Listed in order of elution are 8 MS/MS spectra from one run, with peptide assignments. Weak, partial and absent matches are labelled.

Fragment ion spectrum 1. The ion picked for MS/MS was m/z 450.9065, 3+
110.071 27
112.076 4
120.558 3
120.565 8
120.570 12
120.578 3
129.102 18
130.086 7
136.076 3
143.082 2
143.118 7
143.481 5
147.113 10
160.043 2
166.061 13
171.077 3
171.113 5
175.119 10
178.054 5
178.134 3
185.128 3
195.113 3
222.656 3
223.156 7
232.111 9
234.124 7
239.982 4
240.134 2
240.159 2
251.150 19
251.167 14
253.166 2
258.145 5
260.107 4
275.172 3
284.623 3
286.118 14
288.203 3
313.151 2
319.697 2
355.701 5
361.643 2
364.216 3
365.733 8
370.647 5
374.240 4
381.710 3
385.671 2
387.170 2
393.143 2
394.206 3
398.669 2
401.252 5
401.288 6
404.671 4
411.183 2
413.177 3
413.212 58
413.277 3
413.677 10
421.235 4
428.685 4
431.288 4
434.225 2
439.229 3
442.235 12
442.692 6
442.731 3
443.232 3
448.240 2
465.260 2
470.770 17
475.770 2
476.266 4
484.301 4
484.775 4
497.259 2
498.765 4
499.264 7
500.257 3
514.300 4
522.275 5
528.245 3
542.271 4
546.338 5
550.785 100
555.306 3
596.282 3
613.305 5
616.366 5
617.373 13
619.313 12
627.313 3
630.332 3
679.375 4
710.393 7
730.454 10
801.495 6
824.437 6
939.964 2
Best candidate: IHC(cam)VNPE(cam)IRR
Estimated confidence: 0.55
Other contenders: anything else - 0.45
Peak labels:
- 175.119: y1
- 222.656: y3^2
- 364.216: y5^2
- 421.235: y6^2
- 470.770: y7^2
- 550.785: y8^2
- 619.313: y9^2
- 413.212: y9^3
- 251.150: b2
- 411.183: b3
- 710.393: y5-NH3
- 355.701: y5-NH3^2
- 824.437: y6-NH3
- 542.271: y8-NH3^2
- 223.156: a2
- 110.071: imm H

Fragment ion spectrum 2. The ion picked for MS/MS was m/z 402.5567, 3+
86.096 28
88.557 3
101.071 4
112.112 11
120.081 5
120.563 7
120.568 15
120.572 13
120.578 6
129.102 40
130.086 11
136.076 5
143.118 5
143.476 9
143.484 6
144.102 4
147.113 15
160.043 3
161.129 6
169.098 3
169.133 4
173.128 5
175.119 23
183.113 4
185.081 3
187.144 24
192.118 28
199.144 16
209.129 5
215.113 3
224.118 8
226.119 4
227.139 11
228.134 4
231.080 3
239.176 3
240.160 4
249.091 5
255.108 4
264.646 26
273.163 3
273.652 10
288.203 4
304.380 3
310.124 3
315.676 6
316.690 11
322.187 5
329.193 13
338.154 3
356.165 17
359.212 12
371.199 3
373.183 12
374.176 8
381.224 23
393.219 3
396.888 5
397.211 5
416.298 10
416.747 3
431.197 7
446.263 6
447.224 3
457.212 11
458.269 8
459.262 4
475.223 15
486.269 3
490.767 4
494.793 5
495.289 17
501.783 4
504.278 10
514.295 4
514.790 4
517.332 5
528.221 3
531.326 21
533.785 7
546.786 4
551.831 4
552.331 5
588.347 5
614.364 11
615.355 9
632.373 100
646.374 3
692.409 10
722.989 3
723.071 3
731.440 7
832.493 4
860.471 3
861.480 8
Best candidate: (+26)-ISM(ox)TVTDRIK
Estimated confidence: 0.90
Peak labels:
- 147.113: y1
- 416.298: y3
- 531.326: y4
- 632.373: y5
- 316.690: y5^2
- 731.440: y6
- 832.493: y7
- 416.747: y7^2
- 533.785: y9^2
- 227.139: b2
- 374.176: b3
- 475.223: b4
- 129.102: y1-H2O
- 130.086: y1-NH3
- 514.295: y4-NH3
- 614.364: y5-H2O
- 501.783: y9-CH4SO^2
- 209.129: b2-H2O
- 356.165: b3-H2O
- 457.212: b4-H2O
- 112.112: a1
- 199.144: a2
- 447.224: a4
- 381.224: p-CH4SO^3
- 373.183: internal TDR
- 486.269: internal TDRI
- 86.096: imm L/I

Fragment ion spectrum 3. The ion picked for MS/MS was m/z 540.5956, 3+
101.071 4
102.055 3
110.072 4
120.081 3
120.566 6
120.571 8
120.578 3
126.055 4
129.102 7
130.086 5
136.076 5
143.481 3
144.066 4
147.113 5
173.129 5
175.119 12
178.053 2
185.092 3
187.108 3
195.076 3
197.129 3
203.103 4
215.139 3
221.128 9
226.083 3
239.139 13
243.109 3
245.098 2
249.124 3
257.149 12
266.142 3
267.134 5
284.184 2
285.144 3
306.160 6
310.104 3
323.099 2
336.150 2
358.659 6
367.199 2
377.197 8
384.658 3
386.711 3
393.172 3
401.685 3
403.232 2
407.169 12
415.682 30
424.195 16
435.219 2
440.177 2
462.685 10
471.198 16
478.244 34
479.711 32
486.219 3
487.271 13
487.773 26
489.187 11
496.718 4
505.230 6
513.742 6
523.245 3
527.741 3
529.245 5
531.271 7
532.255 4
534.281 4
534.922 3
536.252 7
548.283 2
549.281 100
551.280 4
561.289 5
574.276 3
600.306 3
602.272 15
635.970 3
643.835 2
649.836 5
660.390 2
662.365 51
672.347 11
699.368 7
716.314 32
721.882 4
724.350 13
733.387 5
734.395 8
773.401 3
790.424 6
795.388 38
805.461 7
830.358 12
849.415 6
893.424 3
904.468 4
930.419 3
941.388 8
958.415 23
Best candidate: (cam)-C(cam)RDLNNQLATAMR
Estimated confidence: 0.40
Other contenders: C(cam)RD(cam)LNNQLATAMR - 0.35; anything else - 0.25
Peak labels under the best match:
- 175.119: y1
- 306.160: y2
- 377.197: y3
- 478.244: y4
- 549.281: y5
- 662.365: y6
- 790.424: y7
- 904.468: y8
- 489.187: b3
- 245.098: b3^2
- 602.272: b4
- 716.314: b5
- 358.659: b5^2
- 830.358: b6
- 415.682: b6^2
- 958.415: b7
- 479.711: b7^2
- 536.252: b8^2
- 531.271: y5-H2O
- 532.255: y5-NH3
- 266.142: y5-H2O^2
- 773.401: y7-NH3
- 386.711: y7-H2O^2
- 407.169: b6-NH3^2
- 941.388: b7-NH3
- 471.198: b7-NH3^2
- 527.741: b8-NH3^2
- 574.276: a4
- 930.419: a7
- 534.922: p-NH3^3
- 243.109: internal NQ
- 101.071: imm Q

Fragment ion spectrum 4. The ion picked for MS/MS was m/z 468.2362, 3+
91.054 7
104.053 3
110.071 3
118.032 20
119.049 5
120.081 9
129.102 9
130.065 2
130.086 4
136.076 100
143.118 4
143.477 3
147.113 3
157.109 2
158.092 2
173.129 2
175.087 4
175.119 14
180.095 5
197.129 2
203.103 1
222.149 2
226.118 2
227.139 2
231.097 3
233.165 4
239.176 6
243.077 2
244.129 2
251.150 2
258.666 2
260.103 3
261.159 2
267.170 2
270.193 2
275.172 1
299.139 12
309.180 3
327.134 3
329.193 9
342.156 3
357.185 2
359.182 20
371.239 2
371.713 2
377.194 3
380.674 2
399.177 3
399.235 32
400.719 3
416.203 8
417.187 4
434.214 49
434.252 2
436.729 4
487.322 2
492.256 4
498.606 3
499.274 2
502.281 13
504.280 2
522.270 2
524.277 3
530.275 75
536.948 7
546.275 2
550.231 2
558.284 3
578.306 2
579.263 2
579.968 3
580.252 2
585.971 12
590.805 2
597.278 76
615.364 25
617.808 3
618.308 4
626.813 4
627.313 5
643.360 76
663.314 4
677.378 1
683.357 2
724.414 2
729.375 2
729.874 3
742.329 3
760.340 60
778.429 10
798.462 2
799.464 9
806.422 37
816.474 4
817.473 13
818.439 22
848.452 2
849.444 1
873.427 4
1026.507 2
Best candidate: RLEMIYYGW(ox)R
Estimated confidence: 0.90
Peak labels:
- 175.119: y1
- 377.194: y2
- 434.214: y3
- 597.278: y4
- 299.139: y4^2
- 760.340: y5
- 380.674: y5^2
- 873.427: y6
- 270.193: b2
- 399.235: b3
- 530.275: b4
- 643.360: b5
- 806.422: b6
- 1026.507: b8
- 157.109: y1-H2O
- 158.092: y1-NH3
- 359.182: y2-H2O
- 416.203: y3-H2O
- 417.187: y3-NH3
- 579.263: y4-H2O
- 580.252: y4-NH3
- 371.239: a3
- 502.281: a4
- 615.364: a5
- 778.429: a6
- 260.103: internal GW(ox)
- 327.134: internal YY
- 104.053: imm M
- 136.076: imm Y

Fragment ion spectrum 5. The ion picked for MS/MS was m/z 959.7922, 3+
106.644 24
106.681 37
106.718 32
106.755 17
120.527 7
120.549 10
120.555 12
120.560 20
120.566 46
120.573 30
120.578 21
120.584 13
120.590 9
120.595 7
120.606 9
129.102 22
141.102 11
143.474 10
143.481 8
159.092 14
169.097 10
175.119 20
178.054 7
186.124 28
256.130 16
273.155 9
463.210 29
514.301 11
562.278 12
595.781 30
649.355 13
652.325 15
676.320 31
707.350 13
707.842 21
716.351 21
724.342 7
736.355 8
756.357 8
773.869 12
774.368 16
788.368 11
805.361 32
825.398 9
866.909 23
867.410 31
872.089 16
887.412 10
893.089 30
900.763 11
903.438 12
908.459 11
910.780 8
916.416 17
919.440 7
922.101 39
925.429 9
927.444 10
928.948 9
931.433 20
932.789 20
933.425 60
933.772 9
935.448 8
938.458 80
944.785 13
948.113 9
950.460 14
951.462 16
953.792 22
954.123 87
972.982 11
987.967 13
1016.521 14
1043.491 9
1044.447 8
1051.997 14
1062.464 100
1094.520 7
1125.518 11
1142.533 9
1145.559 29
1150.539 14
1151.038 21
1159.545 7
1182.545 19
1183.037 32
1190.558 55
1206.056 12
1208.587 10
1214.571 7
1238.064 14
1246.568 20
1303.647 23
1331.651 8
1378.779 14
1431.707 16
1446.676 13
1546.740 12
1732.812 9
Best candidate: ISK(cam)QNM(ox)QLEWDQLKEQENVC(cam)QR
Estimated confidence: 0.65
Other contenders: (cam)-ISKQNM(ox)QLEWDQLKEQENVC(cam)QR - 0.05; anything else - 0.30
Peak labels under the best match:
- 175.119: y1
- 463.210: y3
- 562.278: y4
- 676.320: y5
- 805.361: y6
- 933.425: y7
- 1062.464: y8
- 1190.558: y9
- 595.781: y9^2
- 1303.647: y10
- 652.325: y10^2
- 1431.707: y11
- 716.351: y11^2
- 1546.740: y12
- 773.869: y12^2
- 1732.812: y13
- 866.909: y13^2
- 931.433: y14^2
- 987.967: y15^2
- 1051.997: y16^2
- 1125.518: y17^2
- 1182.545: y18^2
- 1246.568: y19^2
- 893.089: y20^3
- 922.101: y21^3
- 514.301: b4
- 903.438: b7
- 1016.521: b8
- 1145.559: b9
- 1331.651: b10
- 1446.676: b11
- 908.459: b14^2
- 972.982: b15^2
- 1044.447: y8-H2O
- 707.350: y11-H2O^2
- 707.842: y11-NH3^2
- 1043.491: y16-NH3^2
- 1150.539: y18-CH4SO^2
- 1214.571: y19-CH4SO^2
- 1238.064: y19-NH3^2
- 938.458: p-CH4SO^3
- 953.792: p-H2O^3
- 954.123: p-NH3^3
- 273.155: internal SK(cam)
- 159.092: imm W
- 774.368: y12^2 isotope
- 867.410: y13^2 isotope
- 1151.038: y18-CH4SO^2 isotope
- 1183.037: y18^2 isotope

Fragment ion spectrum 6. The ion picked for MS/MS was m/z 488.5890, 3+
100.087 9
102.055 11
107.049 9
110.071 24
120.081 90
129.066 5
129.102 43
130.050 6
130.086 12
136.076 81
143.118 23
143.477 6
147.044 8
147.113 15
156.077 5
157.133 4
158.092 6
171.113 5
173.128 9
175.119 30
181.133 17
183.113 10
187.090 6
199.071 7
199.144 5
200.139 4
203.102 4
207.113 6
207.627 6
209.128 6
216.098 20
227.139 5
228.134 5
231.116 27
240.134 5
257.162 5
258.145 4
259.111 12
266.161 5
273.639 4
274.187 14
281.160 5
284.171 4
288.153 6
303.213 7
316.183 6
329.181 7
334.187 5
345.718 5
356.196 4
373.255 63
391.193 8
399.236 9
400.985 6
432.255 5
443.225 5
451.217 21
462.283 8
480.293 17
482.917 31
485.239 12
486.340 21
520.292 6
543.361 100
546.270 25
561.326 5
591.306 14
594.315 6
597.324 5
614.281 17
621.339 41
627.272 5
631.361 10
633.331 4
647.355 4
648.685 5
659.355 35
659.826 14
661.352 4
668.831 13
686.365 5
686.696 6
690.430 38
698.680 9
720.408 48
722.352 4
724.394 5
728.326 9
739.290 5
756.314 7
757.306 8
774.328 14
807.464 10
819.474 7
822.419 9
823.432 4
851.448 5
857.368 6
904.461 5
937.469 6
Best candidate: TNINN(deam)SEFGIVVR
Estimated confidence: 0.75
Other contenders: TNIN(deam)NSEFGIVVR - 0.20
Peak labels under the best match:
- 175.119: y1
- 274.187: y2
- 373.255: y3
- 486.340: y4
- 543.361: y5
- 690.430: y6
- 345.718: y6^2
- 819.474: y7
- 216.098: b2
- 329.181: b3
- 443.225: b4
- 774.328: b7
- 158.092: y1-NH3
- 257.162: y2-NH3
- 199.071: b2-NH3
- 627.272: b6-H2O
- 756.314: b7-H2O
- 757.306: b7-NH3
- 482.917: p-NH3^3
- 102.055: imm E
- 120.081: imm F

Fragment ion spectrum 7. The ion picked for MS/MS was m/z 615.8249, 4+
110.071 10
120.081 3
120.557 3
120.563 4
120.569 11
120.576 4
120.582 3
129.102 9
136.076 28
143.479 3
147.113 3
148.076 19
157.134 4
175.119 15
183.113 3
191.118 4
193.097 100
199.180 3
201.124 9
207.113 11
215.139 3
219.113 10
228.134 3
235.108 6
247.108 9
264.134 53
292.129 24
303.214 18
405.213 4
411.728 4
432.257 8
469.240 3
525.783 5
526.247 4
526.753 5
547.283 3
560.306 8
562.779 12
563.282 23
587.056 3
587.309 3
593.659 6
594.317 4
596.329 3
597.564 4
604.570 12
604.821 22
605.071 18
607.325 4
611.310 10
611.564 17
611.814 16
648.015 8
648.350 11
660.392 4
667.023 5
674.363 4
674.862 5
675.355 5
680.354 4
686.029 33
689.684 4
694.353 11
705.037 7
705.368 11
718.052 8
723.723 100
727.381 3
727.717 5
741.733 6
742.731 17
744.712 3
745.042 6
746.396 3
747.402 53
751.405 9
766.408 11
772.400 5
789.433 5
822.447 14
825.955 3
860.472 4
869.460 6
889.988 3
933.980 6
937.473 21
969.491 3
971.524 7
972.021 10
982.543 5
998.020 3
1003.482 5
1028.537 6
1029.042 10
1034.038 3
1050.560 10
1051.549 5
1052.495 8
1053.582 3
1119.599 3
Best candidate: (cam)-YALNYQRPPLHIDKFDEKR
Estimated confidence: 0.65
Other contenders: anything else - 0.35
Peak labels:
- 175.119: y1
- 303.214: y2
- 432.257: y3
- 547.283: y4
- 694.353: y5
- 822.447: y6
- 411.728: y6^2
- 937.473: y7
- 469.240: y7^2
- 1050.560: y8
- 525.783: y8^2
- 594.317: y9^2
- 825.955: y13^2
- 889.988: y14^2
- 593.659: y14^3
- 971.524: y15^2
- 648.015: y15^3
- 1028.537: y16^2
- 686.029: y16^3
- 723.723: y17^3
- 747.402: y18^3
- 292.129: b2
- 405.213: b3
- 193.097: a1
- 264.134: a2
- 611.564: p-NH3^4
- 228.134: internal LN
- 110.071: imm H
- 120.081: imm F
- 136.076: imm Y
- 611.814: p-NH3^4 isotope
- 648.350: y15^3 isotope
- 972.021: y15^2 isotope
- 1029.042: y16^2 isotope

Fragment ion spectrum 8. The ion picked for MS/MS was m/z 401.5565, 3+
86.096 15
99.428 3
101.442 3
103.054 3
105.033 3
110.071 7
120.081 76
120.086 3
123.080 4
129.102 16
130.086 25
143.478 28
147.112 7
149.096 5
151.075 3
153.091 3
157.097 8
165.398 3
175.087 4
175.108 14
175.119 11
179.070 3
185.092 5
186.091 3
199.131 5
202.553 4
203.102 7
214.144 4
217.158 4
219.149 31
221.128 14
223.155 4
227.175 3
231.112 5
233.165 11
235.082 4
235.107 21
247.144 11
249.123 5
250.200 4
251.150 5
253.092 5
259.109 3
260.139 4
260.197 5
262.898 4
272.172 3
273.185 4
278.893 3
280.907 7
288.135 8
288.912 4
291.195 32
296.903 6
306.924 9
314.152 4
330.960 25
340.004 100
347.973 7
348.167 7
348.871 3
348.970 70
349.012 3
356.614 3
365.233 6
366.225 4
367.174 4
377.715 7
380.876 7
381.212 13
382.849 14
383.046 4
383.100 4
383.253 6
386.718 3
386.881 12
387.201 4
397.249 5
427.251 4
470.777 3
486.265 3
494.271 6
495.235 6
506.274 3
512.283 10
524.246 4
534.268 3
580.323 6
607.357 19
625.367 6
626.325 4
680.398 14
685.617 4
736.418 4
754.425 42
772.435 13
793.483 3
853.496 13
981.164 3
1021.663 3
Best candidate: no confident match

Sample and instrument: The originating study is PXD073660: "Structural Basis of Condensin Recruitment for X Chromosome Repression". Organism of origin: Caenorhabditis elegans. Proteolysis: trypsin. Note that the instrument was Orbitrap Ascend.